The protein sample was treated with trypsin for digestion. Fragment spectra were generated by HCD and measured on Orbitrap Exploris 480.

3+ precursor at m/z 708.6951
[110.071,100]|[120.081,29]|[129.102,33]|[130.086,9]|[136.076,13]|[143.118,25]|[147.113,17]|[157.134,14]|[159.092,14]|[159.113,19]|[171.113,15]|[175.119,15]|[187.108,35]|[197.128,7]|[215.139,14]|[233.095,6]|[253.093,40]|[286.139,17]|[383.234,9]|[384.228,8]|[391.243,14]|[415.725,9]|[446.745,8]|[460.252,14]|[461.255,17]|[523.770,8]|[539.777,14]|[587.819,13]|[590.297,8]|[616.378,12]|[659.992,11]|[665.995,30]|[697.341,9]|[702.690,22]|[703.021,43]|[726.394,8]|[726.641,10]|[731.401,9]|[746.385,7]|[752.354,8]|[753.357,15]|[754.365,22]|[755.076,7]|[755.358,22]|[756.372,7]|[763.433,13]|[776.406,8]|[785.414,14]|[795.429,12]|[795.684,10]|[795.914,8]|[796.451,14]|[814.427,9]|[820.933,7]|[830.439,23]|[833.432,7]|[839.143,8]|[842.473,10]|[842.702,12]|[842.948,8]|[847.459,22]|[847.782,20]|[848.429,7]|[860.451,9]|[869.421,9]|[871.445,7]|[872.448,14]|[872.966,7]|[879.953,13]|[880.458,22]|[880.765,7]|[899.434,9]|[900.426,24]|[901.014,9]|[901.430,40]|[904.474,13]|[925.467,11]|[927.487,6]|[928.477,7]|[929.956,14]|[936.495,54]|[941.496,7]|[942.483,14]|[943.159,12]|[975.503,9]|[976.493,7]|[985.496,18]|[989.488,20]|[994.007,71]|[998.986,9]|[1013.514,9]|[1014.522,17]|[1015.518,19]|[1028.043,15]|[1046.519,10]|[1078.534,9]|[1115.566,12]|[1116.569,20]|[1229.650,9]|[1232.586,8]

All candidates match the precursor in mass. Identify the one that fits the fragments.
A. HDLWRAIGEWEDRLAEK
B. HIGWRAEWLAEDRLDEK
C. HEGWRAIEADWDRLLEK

HDLWRAIGEWEDRLAEK, option A.

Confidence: 0.99
Peak assignments: 110.071 [Imm-H] | 994.007 [y16^2] | 936.495 [y15^2] | 703.021 [precursor-17^3] | 253.093 [b2] | 129.102 [y1-18] | 702.690 [precursor-18^3] | 880.458 [y14^2+i] | 989.488 [b16^2] | 985.496 [y16-17^2] | 147.113 [y1] | 159.092 [Imm-W] | 539.777 [b9^2] | 879.953 [y14^2] | 616.378 [y5] | 1046.519 [y8] | 130.086 [y1-17] | 1078.534 [b9] | 697.341 [b11^2] | 860.451 [y7] | 731.401 [y6] | 1232.586 [y10] | 523.770 [y8^2] | 446.745 [b7^2] | 871.445 [y14-17^2] | 927.487 [y15-18^2]